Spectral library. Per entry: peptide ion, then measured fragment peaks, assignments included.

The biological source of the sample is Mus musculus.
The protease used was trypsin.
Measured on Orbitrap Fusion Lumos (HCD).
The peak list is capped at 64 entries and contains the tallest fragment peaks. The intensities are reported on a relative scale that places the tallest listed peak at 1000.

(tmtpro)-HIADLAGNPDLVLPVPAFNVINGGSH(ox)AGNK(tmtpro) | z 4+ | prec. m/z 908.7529
(104.107, 102) (120.081, 313)(immonium F) (158.964, 226) (169.097, 136)(internal PA) (178.256, 990)
(178.266, 565) (183.149, 112) (197.128, 153)(internal PV) (213.087, 326)(internal PD) (213.159, 95)(internal LV)
(230.170, 98) (305.214, 160)(tag ion) (316.164, 131)(internal PAF) (326.171, 149)(internal PDL) (371.215, 593)(b4++)
(388.287, 121) (413.760, 161) (425.239, 148)(internal PDLV) (427.757, 313)(b5++) (430.209, 315)(internal PAFN)
(442.274, 221)(b1) (451.320, 469)(y1) (463.274, 196)(b6++) (473.204, 135) (491.786, 304)(b7++)
(527.372, 102) (529.277, 490)(internal PAFNV) (534.811, 135) (548.808, 849)(b8++) (555.358, 119)(b2)
(565.360, 118)(y2) (622.385, 145)(y3) (626.396, 132)(b3) (642.360, 104)(internal PAFNVI) (646.334, 303)(b10-NH3++)
(654.847, 1000)(b10++) (693.420, 124)(y4) (697.394, 99) (702.875, 160)(b11-NH3++) (711.391, 349)(b11++)
(729.475, 110) (739.126, 97) (741.421, 308)(b4) (752.409, 125)(b12-NH3++) (760.925, 205)(b12++)
(846.471, 94)(y5) (854.501, 169)(b5) (893.466, 216)(y15-NH3++) (898.209, 96) (901.976, 239)(y15++)
(925.544, 265)(b6) (937.540, 96) (982.560, 204)(b7) (990.530, 134)(y7) (1047.554, 381)(y8)
(1096.606, 507)(b8) (1144.571, 168)(y9-NH3) (1159.595, 116) (1161.593, 438)(y9) (1274.684, 352)(y10)
(1414.656, 129) (1487.782, 107)(y12) (1650.228, 105) (1931.495, 107)
Probability: 90%

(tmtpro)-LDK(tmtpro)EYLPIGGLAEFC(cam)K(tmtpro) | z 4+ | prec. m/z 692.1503
(110.071, 34) (120.081, 165)(immonium F) (136.076, 45)(immonium Y) (143.118, 65)(internal IG-CO) (165.102, 37)
(171.113, 56)(internal IG) (178.262, 125) (183.149, 72)(internal LP-CO) (185.128, 23)(internal LA) (187.071, 26)
(201.087, 46)(internal AE) (211.144, 24)(internal LP) (228.135, 29)(internal IGG) (230.170, 51) (258.108, 30)
(268.165, 58)(internal PIG) (286.140, 50) (305.215, 73)(tag ion) (306.179, 104)(y2++) (323.225, 74)
(325.187, 94)(internal PIGG) (379.713, 63)(y3++) (388.287, 39) (410.276, 32) (438.270, 25)(internal PIGGL)
(450.317, 31) (451.320, 391)(y1) (455.283, 25) (532.344, 33) (533.325, 34)(b2)
(547.336, 27) (547.840, 155)(b4++) (556.149, 39) (588.379, 67) (610.351, 35)
(611.351, 394)(y2) (615.374, 45) (628.870, 43) (629.371, 369)(b5++) (659.418, 37)
(671.917, 88) (675.731, 40) (676.065, 61) (676.907, 49)(b6-H2O++) (679.409, 38)
(685.412, 166) (685.913, 1000)(b6++) (734.439, 57)(b7++) (758.420, 219)(y3) (776.984, 34)
(790.981, 132)(b8++) (819.492, 98)(b9++) (844.491, 35) (847.501, 65) (848.003, 457)(b10++)
(869.451, 29)(y4-H2O) (887.462, 93)(y4) (890.546, 36) (904.547, 92)(b11++) (940.068, 62)(b12++)
(958.500, 57)(y5) (1004.587, 40)(b13++) (1013.590, 45) (1370.822, 47)(b6)
Probability: 99%

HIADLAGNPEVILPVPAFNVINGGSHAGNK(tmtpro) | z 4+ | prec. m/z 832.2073
(158.964, 109) (169.097, 146)(internal PA) (169.134, 181)(internal PV-CO) (178.261, 280) (197.129, 93)(internal PV)
(199.108, 105)(internal PE-CO) (223.156, 51)(a2) (227.103, 447)(internal PE) (230.170, 67) (251.151, 78)(b2)
(299.062, 83) (305.215, 67)(tag ion) (316.166, 106)(internal PAF) (326.171, 148)(internal PEV) (355.071, 132)
(388.288, 46) (396.703, 93)(b8++) (430.209, 173)(internal PAFN) (437.215, 63)(b4) (445.230, 126)(b9++)
(451.321, 190)(y1) (501.239, 234)(b10-NH3++) (501.283, 72) (509.751, 249)(b10++) (512.251, 74)
(522.306, 60)(a5) (529.277, 234)(internal PAFNV) (550.298, 96)(b5) (550.773, 56)(b11-NH3++) (559.285, 117)(b11++)
(573.305, 65)(y9++) (596.323, 75)(y15+++) (621.336, 171)(b6) (622.385, 237)(y3) (629.844, 114)(y10++)
(642.361, 49)(internal PAFNVI) (678.358, 110)(b7) (679.374, 71)(y11++) (693.422, 216)(y4) (736.402, 73)(y12++)
(747.380, 47) (792.401, 1000)(b8) (809.934, 106)(y13++) (817.475, 95) (830.482, 128)(y5)
(845.457, 58)(y14++) (861.498, 53) (885.469, 184)(y15-NH3++) (893.980, 797)(y15++) (917.520, 65)(y6)
(943.516, 54)(y16++) (974.536, 79)(y7) (983.530, 59)(y17-NH3++) (992.043, 218)(y17++) (1001.480, 47)
(1018.495, 480)(b10) (1031.556, 199)(y8) (1089.568, 68)(a11) (1117.564, 419)(b11) (1128.572, 47)(y9-NH3)
(1145.599, 284)(y9) (1230.652, 178)(b12) (1258.683, 207)(y10) (1471.797, 49)(y12)
Probability: 99%